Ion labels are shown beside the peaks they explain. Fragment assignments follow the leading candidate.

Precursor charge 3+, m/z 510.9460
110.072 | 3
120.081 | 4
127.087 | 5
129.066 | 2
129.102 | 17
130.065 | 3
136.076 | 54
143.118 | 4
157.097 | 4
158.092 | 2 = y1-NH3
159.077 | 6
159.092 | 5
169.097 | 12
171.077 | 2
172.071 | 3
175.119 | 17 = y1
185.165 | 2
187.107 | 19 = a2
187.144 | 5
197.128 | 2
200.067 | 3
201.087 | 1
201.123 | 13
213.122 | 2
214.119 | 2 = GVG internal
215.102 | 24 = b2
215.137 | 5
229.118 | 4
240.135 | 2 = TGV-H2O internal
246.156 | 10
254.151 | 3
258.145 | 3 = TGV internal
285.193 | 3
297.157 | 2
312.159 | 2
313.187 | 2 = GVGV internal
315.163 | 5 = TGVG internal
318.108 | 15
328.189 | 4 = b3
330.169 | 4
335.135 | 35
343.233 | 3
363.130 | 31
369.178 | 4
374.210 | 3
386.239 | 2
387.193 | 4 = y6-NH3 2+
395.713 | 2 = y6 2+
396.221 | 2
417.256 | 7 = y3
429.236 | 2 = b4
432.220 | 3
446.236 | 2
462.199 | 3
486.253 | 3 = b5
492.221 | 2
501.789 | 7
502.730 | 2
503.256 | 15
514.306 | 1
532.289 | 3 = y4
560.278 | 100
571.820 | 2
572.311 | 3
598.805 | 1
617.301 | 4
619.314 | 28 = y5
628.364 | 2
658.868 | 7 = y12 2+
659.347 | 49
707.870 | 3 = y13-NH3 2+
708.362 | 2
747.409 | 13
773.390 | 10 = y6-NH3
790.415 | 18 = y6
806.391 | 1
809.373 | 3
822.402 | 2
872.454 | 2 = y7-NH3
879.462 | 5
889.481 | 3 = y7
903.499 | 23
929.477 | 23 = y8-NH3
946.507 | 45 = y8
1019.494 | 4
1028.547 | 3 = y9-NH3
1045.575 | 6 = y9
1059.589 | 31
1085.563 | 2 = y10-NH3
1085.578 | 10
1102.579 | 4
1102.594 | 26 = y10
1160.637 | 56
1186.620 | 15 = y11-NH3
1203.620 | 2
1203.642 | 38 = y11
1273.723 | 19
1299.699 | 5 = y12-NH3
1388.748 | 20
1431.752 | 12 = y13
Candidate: VDITGVGVK[Carbamyl]SDNKR (prob. 90%)
Calculated mass: 1529.8162 Da
Measured neutral mass: 1529.816 Da

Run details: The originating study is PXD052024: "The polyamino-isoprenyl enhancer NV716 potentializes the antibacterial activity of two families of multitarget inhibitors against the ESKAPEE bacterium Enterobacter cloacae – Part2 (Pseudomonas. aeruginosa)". Sample from Pseudomonas aeruginosa BWHPSA046. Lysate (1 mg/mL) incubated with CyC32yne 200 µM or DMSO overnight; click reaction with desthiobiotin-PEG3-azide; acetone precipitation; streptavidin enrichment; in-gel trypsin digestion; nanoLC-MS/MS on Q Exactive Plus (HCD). Protein digestion was performed with trypsin. Acquisition instrument: Q Exactive Plus. The software merged each recognised isotope cluster into one peak at charge 1.